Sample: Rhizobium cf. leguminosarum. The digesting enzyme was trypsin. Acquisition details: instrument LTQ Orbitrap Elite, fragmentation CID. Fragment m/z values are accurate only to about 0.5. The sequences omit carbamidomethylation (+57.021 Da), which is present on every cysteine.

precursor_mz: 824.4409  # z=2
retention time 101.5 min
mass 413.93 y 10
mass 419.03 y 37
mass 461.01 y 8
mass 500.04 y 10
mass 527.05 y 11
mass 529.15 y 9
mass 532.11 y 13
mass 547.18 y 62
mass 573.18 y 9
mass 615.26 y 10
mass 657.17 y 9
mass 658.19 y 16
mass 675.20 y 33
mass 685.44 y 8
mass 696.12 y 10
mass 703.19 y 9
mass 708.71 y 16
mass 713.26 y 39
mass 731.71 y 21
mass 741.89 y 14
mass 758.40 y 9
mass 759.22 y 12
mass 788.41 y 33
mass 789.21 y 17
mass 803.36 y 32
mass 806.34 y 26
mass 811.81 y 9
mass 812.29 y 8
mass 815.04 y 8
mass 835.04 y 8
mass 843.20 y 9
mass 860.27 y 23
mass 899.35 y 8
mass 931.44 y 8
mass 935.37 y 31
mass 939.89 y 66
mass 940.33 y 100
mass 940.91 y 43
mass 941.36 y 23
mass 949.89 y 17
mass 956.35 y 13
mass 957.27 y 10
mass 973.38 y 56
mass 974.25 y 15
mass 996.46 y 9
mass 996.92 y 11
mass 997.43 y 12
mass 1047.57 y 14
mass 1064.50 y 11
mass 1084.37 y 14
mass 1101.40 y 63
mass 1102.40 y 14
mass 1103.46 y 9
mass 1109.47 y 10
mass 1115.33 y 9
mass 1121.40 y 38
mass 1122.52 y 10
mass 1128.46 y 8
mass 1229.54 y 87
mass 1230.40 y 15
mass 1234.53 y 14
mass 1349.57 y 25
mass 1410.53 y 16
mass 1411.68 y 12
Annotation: 419.03 (y4), 547.18 (y5 +K), 675.20 (y6 +Q), 788.41 (y7 +I), 935.37 (y8 +F), 1064.50 (y9 +E), 1121.40 (y10 +G), 1234.53 (y11 +L), 1349.57 (y12 +D), 731.71 (y13^2 +I), 413.93 (b4), 527.05 (b5 +L), 713.26 (b7 +GE), 860.27 (b8 +F), 973.38 (b9 +I), 1101.40 (b10 +Q), 1229.54 (b11 +K), 615.26 (b11^2), 741.89 (b14^2 +PVG), 529.15 (y5-H2O), 657.17 (y6-H2O), 658.19 (y6-NH3), 696.12 (b7-NH3), 843.20 (b8-NH3), 956.35 (b9-NH3), 1084.37 (b10-NH3), 789.21 (y7 isotope), 957.27 (b9-NH3 isotope), 974.25 (b9 isotope), 1102.40 (b10 isotope), 1122.52 (y10 isotope), 1230.40 (b11 isotope)
Sequences that fit: {"NAIDLGEFIQKPVGF": "99%"}
PTMs: none
Chemical formula: C77H118N18O22
Precursor error: +0.3 ppm
Matched intensity: 58%
Backbone bonds with an ion: 11 of 14
Observed mass: 1646.867 Da
Termini: one end was not made by the enzyme